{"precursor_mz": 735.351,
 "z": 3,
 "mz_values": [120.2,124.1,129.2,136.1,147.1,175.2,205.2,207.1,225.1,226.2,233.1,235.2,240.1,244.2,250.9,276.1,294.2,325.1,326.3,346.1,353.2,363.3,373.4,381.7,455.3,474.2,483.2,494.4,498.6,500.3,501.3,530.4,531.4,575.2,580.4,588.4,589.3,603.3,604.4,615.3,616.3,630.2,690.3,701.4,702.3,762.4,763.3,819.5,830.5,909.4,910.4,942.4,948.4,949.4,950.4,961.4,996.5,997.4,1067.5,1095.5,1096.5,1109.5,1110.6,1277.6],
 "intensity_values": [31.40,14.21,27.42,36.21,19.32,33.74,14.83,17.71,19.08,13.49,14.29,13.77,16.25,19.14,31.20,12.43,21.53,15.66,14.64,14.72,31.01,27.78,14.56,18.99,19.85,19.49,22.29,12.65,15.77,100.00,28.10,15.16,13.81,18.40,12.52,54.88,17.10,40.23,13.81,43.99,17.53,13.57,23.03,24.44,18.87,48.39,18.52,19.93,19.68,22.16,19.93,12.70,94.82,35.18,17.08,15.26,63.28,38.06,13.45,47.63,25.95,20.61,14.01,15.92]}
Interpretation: [Ammonia-loss]-QQILHSEEFLSFFDHSTR (very strong, 99%)
Modifications: ammonia loss on the N-terminus | Formula: C100H142N26O31 | Explained intensity: 63% | Bonds covered: 16 of 17 | Protein match: Cytoplasmic dynein 1 intermediate chain 2 (Dync1i2, O88487) | Species: Mus musculus | Precursor neutral mass: 2203.031 Da
Peak labels:
175.2: y1 +R
276.1: y2 +T
363.3: y3 +S
500.3: y4 +H
250.9: y4++
615.3: y5 +D
762.4: y6 +F
381.7: y6++
909.4: y7 +F
455.3: y7++
996.5: y8 +S
1109.5: y9 +L
580.4: y14+++
240.1: b2 +[Ammonia-loss]-QQ
353.2: b3 +I
603.3: b5 +LH
690.3: b6 +S
819.5: b7 +E
948.4: b8 +E
1095.5: b9 +F
483.2: y4-NH3
325.1: a3
346.1: y3-NH3 or b6++
120.2: immonium F
501.3: y4 isotope
604.4: b5 isotope
616.3: y5 isotope
763.3: y6 isotope
949.4: b8 isotope
997.4: y8 isotope
1096.5: b9 isotope
1110.6: y9 isotope

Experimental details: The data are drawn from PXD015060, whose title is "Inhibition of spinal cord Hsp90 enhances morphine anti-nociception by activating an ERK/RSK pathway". Sample organism: Mus musculus. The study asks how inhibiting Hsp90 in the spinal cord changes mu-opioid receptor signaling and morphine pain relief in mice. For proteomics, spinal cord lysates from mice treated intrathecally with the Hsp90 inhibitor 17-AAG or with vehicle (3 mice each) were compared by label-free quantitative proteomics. Experimental condition: material: spinal cord lysate; extract: SDS-PAGE gel slice, in-gel trypsin digest. Analysis was carried out on Orbitrap Fusion Lumos. MS2 resolution: low (0.5 m/z tolerance).